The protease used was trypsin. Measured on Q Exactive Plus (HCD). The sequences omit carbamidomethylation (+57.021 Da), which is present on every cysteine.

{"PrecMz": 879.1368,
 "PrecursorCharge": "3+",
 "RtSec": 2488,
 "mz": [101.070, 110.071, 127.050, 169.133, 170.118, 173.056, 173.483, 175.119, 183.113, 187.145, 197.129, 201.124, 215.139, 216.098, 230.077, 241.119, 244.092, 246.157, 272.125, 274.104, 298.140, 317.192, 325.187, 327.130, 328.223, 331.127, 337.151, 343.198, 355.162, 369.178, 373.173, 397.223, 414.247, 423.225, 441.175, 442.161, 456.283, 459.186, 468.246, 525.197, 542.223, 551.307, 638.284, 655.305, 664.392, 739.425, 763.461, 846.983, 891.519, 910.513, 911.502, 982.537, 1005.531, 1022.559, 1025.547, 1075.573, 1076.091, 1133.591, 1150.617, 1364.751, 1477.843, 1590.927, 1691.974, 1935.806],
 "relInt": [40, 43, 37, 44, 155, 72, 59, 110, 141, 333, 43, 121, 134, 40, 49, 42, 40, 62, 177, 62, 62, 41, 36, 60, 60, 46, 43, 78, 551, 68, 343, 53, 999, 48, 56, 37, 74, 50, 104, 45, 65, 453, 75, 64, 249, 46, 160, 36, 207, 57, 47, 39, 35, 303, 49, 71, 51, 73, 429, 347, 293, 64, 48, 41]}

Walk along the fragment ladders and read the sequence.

A precursor at m/z 879.1368 with charge 3+ means a neutral mass of 2634.389 Da.

The y ions, taken from the C-terminus, build up from water plus a proton (19.018):
y1 175.119: +156.101 = R
y2 246.157: +71.038 = A
y3 317.192: +71.035 = A
y4 414.247: +97.055 = P
y5 551.307: +137.060 = H
y6 664.392: +113.085 = L/I
y7 763.461: +99.069 = V
y8 891.519: +128.058 = Q
y9 1022.559: +131.040 = M
y10 1150.617: +128.058 = Q
y ion 1364.751: +214.134 = a gap consistent with L/I + T
y ion 1477.843: +113.092 = L/I
y ion 1590.927: +113.084 = L/I
y ion 1691.974: +101.047 = T
Remaining mass between the last y ion and MH+: 943.42 = a stretch of undetermined residues

b ladder (N-terminus first), start = proton (1.007):
b2 173.056: +172.049 = a gap consistent with D + G
b3 272.125: +99.069 = V
b4 373.173: +101.048 = T

Between the cleavages of b 373.173 and y 1691.974, by the precursor mass: 571.26 = a stretch of undetermined residues

That gives <gap 172.049>VT<gap 571.26>TLL<gap 214.134>QMQVLHPAAR; these steps do not settle the rest. L = Leu or Ile.

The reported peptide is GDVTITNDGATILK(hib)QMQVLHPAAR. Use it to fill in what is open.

- GD: calculated 172.048, observed 172.049
- ITNDGA: calculated 571.260, observed 571.26
- K(hib): calculated 214.132, observed 214.134
Calculated mass 2634.380 Da; observed 2634.389 Da.

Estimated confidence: 90%
Explained peaks: 101.07 immonium Q, 110.07 immonium H, 173.06 b(2), 175.12 y(1), 183.11 internal VT-H2O, 187.15 internal TI-CO, 197.13 internal TI-H2O, 201.12 internal VT, 215.14 internal TI, 216.10 internal TN, 230.08 internal ND, 244.09 internal DGA, 246.16 y(2), 272.13 b(3), 317.19 y(3), 328.22 internal LK(hib), 331.13 internal TND, 343.20 internal K(hib)Q, 355.16 b(4)-H2O, 373.17 b(4), 397.22 y(4)-NH3, 414.25 y(4), 456.28 internal LK(hib)Q, 468.25 b(5)-H2O, 551.31 y(5), 664.39 y(6), 739.43 y(12)++, 763.46 y(7), 891.52 y(8), 910.51 y(16)++, 1005.53 y(9)-NH3, 1022.56 y(9), 1075.57 y(19)++, 1133.59 y(10)-NH3, 1150.62 y(10), 1364.75 y(11), 1477.84 y(12), 1590.93 y(13), 1691.97 y(14)